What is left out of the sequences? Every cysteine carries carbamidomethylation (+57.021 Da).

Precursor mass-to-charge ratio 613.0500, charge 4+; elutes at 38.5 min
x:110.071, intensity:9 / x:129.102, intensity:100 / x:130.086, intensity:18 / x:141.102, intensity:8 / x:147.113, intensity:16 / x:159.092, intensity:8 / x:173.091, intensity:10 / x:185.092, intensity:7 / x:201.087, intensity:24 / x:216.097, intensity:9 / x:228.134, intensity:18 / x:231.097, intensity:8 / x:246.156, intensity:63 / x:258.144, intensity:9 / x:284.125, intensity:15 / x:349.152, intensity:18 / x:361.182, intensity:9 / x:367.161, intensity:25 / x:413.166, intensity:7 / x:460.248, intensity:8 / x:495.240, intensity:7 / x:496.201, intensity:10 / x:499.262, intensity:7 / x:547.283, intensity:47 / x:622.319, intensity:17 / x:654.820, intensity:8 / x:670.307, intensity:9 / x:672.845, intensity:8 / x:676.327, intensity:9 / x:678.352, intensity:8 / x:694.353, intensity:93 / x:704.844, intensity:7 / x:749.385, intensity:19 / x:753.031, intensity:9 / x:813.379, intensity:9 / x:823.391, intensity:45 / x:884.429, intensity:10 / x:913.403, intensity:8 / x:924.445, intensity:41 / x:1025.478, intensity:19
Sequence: KPAEDEWGKTPDAM[+15.9949]KAAM[+15.9949]ALEK - strong, 90%
Molecular formula: C105H169N27O36S2; Bond coverage: 6 of 21; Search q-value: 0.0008; Protein: Ferritin light chain (FTL, P02792); Organism: Homo sapiens; Neutral mass: 2448.171 Da; Order not shown by the fragments: K1-E6, W7-G8, T10-K15, A17-E21
Fragment annotation:
y1 147.113
y6 678.352
y7 749.385
y13(2+) 704.844
b6 670.307
b8 913.403
y1-H2O 129.102
y1-NH3 130.086
y2-H2O 258.144
y13-CH4SO(2+) 672.845
immonium W 159.092

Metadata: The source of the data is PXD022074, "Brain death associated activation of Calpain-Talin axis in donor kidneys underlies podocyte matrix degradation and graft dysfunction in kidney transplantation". The sample under study is from Homo sapiens. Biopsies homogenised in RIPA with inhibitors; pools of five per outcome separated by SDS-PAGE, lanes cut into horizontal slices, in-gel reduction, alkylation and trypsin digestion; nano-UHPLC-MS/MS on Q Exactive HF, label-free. Recorded for this sample: run type: fraction series; material: kidney cortex biopsy, pooled; fraction: gel slice 04. Protease for the digest: trypsin. Recorded on Q Exactive HF.